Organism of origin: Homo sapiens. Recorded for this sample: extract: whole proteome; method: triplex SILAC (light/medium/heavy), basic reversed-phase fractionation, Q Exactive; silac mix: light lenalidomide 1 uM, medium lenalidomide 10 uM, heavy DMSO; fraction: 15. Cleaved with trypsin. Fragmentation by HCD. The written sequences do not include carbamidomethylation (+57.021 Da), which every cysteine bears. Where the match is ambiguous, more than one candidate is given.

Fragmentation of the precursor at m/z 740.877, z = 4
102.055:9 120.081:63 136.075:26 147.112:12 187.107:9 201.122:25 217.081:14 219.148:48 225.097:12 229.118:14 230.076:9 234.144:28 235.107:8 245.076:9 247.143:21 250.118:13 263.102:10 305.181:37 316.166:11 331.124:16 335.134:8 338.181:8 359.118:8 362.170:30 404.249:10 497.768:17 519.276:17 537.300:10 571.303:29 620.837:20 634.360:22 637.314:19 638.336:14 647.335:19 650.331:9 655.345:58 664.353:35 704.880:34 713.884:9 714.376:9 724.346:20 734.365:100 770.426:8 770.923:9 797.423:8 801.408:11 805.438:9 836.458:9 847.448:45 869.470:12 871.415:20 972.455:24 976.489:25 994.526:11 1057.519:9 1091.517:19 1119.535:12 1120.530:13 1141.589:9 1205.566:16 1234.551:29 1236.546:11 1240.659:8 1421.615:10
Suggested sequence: SHLKEIQSAFVSVLSENDELSQDVASK
Confidence in the match: 0.99
Could also be: none close
Chemical formula: C127H206N34O47
Theoretical neutral mass: 2959.4775 Da
Cleavages seen: 20 of 26
Organism: Homo sapiens
Precursor neutral mass: 2959.479 Da
Labelled peaks:
102.055  Imm-E
120.081  Imm-F
147.112  y1
187.107  int. VS
201.122  int. LS
217.081  int. SE
219.148  int. FV-28
225.097  b2
230.076  int. ND
234.144  y2
245.076  int. DE
247.143  int. FV
305.181  y3
331.124  int. SEN
338.181  b3
359.118  int. END
404.249  y4
497.768  b9^2+
519.276  y5
571.303  b10^2+
620.837  b11^2+
647.335  y6
655.345  b12-18^2+
664.353  b12^2+
704.880  b13-18^2+
713.884  b13^2+
734.365  y7
770.426  b14^2+
770.923  b14^2+ M+1
836.458  b7
847.448  y8
976.489  y9
994.526  b9
1057.519  b19^2+
1091.517  y10
1141.589  b10
1205.566  y11
1240.659  b11